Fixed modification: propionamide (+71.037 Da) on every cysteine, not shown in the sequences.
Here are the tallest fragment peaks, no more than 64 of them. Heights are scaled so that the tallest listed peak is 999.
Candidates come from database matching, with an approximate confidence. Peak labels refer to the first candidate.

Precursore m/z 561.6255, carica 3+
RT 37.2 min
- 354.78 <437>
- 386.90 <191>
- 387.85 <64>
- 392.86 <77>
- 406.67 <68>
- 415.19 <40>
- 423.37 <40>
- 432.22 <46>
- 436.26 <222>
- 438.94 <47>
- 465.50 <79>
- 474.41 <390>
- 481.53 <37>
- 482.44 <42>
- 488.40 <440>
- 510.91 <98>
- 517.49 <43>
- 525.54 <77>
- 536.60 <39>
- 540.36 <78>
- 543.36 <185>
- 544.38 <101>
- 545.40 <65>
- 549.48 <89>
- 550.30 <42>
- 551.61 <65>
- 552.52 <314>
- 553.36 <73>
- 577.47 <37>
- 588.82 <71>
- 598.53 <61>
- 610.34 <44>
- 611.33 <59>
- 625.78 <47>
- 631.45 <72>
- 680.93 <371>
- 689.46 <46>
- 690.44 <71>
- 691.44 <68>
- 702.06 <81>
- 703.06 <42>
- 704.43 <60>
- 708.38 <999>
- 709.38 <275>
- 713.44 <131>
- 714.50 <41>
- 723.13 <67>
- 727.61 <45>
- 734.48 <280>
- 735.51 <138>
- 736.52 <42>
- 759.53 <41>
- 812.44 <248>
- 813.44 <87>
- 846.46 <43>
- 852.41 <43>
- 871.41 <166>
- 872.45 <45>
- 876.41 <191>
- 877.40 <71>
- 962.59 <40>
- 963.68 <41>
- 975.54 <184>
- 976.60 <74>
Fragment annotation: 540.36 [y4], 611.33 [y5 +A], 708.38 [y6 +P], 354.78 [y6(2+)], 871.41 [y7 +Y], 436.26 [y7(2+)], 543.36 [y9(2+) +DV], 713.44 [b7], 812.44 [b8 +V], 975.54 [b9 +Y], 488.40 [b9(2+)], 704.43 [b13(2+)], 709.38 [y6 M+1], 714.50 [b7 M+1], 813.44 [b8 M+1], 872.45 [y7 M+1], 976.60 [b9 M+1]
Ranking: {"VKGDVVDVYPAYTEK": "confident, 99%"}
Precursor error: -1.0 ppm
Backbone bonds with an ion: 7 of 14
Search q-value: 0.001
Observed mass: 1681.855 Da
Residues whose order the peaks leave open: V1-V6, Y12-T13, E14-K15

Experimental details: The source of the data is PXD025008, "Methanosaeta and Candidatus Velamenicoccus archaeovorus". Sample details: run type: fraction series; organism: Methanosaeta and Candidatus Velamenicoccus archaeovorus (enrichment culture); material: cells; medium: methanogenic medium with limonene as carbon source; extract: 10 000 S pellet (10kS cells); fraction: gel slice 04. Peptides were produced with trypsin as the protease. MS instrument: LTQ Orbitrap Velos | fragmentation: CID. The fragment scans are low resolution (about ±0.5 m/z).